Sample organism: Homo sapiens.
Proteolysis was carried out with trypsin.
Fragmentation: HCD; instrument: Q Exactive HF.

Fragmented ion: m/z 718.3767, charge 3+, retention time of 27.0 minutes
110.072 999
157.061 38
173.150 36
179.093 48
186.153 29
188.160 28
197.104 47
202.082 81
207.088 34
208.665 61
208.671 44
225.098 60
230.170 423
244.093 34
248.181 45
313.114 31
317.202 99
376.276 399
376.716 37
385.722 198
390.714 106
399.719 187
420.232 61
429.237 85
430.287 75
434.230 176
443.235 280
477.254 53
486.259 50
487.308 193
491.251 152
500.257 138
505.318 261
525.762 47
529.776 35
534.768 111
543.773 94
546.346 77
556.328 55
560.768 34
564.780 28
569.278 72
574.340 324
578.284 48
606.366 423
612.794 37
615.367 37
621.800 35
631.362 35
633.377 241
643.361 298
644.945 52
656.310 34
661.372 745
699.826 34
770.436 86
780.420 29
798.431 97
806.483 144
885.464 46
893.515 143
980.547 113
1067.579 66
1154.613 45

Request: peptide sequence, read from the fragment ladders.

Precursor m/z = 718.3767, charge = 3+, neutral mass = 2152.108 Da.

Reading the y ions from the C-terminus, with water plus a proton (19.018) as the start:
y1 376.276: +357.258 = K(+229.16)
y2 505.318: +129.042 = E
y3 606.366: +101.048 = T
y5 806.483: +200.117 = possibly L/I + S, or T + V (order not shown)
y6 893.515: +87.032 = S
y7 980.547: +87.032 = S
y8 1067.579: +87.032 = S
y9 1154.613: +87.034 = S
Mass difference, last y ion to MH+: 998.50 = a gap, not read here

For the b series, read from the N-terminus and start from a proton (1.007):
b1 317.202: +316.195 = S with the terminal +229.16
b2 430.287: +113.085 = L/I
b3 487.308: +57.021 = G
b4 574.340: +87.032 = S
b5 661.372: +87.032 = S
b6 798.431: +137.059 = H
b7 885.464: +87.033 = S

From b 885.464, y 1154.613 and the neutral mass: 114.05 = N

Result: (+229.16)-SLGSSHSNSSSS[200.117]TEK(+229.16), incomplete where a mass is shown. L = Leu or Ile.

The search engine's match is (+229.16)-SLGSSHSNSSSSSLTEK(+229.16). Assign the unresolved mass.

- SL: calculated 200.116, observed 200.117
Whole peptide: calculated 2152.101 Da, measured 2152.108.

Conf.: 0.99
Assigned peaks: {"imm(H)": 110.07, "int(SH-CO)": 197.10, "int(SN)": 202.08, "int(SH-H2O)": 207.09, "int(SH)": 225.10, "whole tag": 230.17, "b(1)": 317.20, "y(1)": 376.28, "b(6)-H2O²⁺": 390.71, "b(6)²⁺": 399.72, "b(2)": 430.29, "b(7)-H2O²⁺": 434.23, "b(7)²⁺": 443.24, "b(3)": 487.31, "b(8)-H2O²⁺": 491.25, "b(8)²⁺": 500.26, "y(2)": 505.32, "b(9)-H2O²⁺": 534.77, "b(9)²⁺": 543.77, "a(4)": 546.35, "b(4)-H2O": 556.33, "b(4)": 574.34, "b(10)-H2O²⁺": 578.28, "y(3)": 606.37, "b(11)-H2O²⁺": 621.80, "a(5)": 633.38, "b(5)-H2O": 643.36, "b(5)": 661.37, "a(6)": 770.44, "b(6)-H2O": 780.42, "b(6)": 798.43, "y(5)": 806.48, "b(7)": 885.46, "y(6)": 893.52, "y(7)": 980.55, "y(8)": 1067.58, "y(9)": 1154.61}